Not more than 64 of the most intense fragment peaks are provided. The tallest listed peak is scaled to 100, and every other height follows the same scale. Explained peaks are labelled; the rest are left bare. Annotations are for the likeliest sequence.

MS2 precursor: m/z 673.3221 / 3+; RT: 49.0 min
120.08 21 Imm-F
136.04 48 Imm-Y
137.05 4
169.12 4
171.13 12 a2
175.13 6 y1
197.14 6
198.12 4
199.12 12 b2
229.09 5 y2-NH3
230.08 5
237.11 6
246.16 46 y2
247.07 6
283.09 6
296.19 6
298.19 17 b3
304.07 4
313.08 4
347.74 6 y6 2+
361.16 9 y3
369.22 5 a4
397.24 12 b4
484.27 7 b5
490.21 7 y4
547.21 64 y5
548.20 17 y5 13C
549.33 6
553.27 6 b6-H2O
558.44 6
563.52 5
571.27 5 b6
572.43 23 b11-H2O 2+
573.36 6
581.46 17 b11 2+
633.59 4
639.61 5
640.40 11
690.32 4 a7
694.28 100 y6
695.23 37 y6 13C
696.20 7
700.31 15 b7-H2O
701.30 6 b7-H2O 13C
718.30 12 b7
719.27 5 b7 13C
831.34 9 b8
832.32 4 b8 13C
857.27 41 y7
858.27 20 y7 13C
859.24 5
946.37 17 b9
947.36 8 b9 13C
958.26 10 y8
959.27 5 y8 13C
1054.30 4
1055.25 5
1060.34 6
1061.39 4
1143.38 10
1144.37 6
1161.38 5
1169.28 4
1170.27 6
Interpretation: TPVVSSFLDNTYFGEDAR - confident, 99%
Molecular formula: C90H132N22O31 | Theoretical neutral mass: 2016.9429 Da | Bonds covered: 16 of 17 | Taxon: Homo sapiens | Precursor neutral mass: 2016.944 Da

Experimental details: Organism(s): Homo sapiens. Conditions of this sample: material: frozen kidney biopsy tissue; extract: IgG co-immunoprecipitation (protein G beads). Proteins were subjected to digestion with trypsin. Which instrument? Orbitrap Fusion Lumos. Fragment m/z values are accurate only to about 0.5.